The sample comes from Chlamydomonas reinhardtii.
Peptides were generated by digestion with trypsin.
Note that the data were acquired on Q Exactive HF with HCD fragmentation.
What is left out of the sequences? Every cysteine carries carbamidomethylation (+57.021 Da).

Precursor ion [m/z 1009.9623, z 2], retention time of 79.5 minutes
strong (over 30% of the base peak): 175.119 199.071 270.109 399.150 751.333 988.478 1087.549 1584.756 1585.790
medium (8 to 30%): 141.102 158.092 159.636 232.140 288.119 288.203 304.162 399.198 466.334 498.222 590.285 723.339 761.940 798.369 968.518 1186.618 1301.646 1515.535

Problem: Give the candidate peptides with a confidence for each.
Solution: DTAM[+15.9949]PADDVVANNVANTER (prob. 99%)

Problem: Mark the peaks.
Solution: 158.09 y1-NH3+, 175.12 y1+, 199.07 b2-H2O+, 270.11 b3-H2O+, 288.12 b3+, 304.16 y2+, 399.15 internal PADD, 399.20 internal VANN, 498.22 internal PADDV, 590.29 y5+, 988.48 y9+, 1087.55 y10+, 1186.62 y11+, 1301.65 y12+, 1584.76 y15+